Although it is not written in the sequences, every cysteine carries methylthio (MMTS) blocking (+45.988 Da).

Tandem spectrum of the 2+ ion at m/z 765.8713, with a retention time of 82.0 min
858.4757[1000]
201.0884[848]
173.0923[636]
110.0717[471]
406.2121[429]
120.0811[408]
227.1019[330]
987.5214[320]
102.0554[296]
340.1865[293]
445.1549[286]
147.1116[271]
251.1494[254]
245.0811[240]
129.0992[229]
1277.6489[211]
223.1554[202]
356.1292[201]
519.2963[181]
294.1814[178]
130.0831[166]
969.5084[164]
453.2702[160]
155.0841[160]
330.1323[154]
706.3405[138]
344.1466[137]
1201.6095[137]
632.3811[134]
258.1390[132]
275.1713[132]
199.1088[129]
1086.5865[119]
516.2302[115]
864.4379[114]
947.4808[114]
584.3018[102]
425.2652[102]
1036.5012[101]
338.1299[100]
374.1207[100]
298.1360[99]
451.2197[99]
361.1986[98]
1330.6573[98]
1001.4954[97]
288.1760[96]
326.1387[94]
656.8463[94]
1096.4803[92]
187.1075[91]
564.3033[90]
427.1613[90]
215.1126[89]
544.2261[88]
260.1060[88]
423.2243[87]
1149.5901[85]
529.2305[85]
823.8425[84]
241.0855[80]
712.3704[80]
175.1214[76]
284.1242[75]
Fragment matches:
- 858.48: y(7)
- 201.09: b(2)
- 173.09: a(2)
- 406.21: y(3)
- 227.10: int(EP)
- 987.52: y(8)
- 102.06: Imm-E
- 340.19: int(PEL)
- 445.15: b(4)
- 147.11: y(1)
- 519.30: y(4)
- 969.51: y(8)-H2O
- 453.27: int(PELI)
- 330.13: b(3)
- 344.15: int(EDV)
- 1201.61: y(10)
- 632.38: y(5)
- 275.17: y(2)
- 199.11: int(EP-CO)
- 1086.59: y(9)
- 516.23: a(5)
- 374.12: int(EED)
- 1330.66: y(11)
- 544.23: b(5)
- 260.11: int(MQ)
- 712.37: int(PELIMQ)
Match: AEEDVEPELIMQK, probability 99%
PTMs: none; Chemical formula: C65H107N15O25S; Theoretical neutral mass: 1529.7283 Da; Precursor mass error: -0.2 ppm; Intensity explained: 56%; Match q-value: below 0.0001; Organism: Gallus gallus; Neutral mass: 1529.728 Da; Order taken from the database: A1-E2, P7-E8

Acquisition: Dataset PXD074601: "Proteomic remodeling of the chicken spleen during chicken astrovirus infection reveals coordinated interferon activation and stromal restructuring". Material from Gallus gallus was analysed. Recorded for this sample: strain: specific-pathogen-free White Leghorn; material: spleen; time: 4 days post-infection. Proteolytic enzyme: trypsin. The experiment used Q Exactive as its mass spectrometer.